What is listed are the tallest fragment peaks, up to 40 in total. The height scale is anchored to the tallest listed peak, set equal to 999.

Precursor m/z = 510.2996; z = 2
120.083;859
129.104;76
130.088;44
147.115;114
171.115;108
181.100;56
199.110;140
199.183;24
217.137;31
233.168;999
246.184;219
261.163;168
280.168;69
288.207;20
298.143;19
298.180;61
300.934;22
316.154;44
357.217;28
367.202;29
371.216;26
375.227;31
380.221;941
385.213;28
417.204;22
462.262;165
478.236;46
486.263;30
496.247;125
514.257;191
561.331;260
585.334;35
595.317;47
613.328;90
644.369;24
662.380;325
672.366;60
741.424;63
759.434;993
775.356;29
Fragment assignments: 147.115 -> y1, 246.184 -> y2, 375.227 -> y3, 462.262 -> y4, 561.331 -> y5, 662.380 -> y6, 759.434 -> y7, 380.221 -> y7^2+, 261.163 -> b2, 129.104 -> y1-18, 130.088 -> y1-17, 357.217 -> y3-18, 644.369 -> y6-18, 741.424 -> y7-18, 371.216 -> y7-18^2+, 233.168 -> a2, 171.115 -> int(PT-28), 181.100 -> int(PT-18), 199.110 -> int(PT), 280.168 -> int(PTV-18), 298.143 -> int(VSE-18), 298.180 -> int(PTV), 316.154 -> int(VSE), 385.213 -> int(PTVS), 417.204 -> int(TVSE), 514.257 -> int(PTVSE), 613.328 -> int(PTVSEV), 120.083 -> immonium F
Suggested sequence: FLPTVSEVK [secure]
Modified residues: none | Formula: C48H78N10O14 | Calculated monoisotopic mass: 1018.5699 Da | Matched intensity: 93% | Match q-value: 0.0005 | Protein match: PTS system mannose/fructose/sorbose family transporter subunit IID (RAK27_14625, A0AAW9JX63) | Position in protein: 205-213 | Organism: Carnobacterium maltaromaticum | Precursor neutral mass: 1018.585 Da | Residues whose order the peaks leave open: F1-L2

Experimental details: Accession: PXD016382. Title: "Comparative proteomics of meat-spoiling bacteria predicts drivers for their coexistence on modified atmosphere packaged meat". The protein sample was treated with trypsin for digestion. The instrument was Q Exactive HF-X, and the fragmentation method was HCD.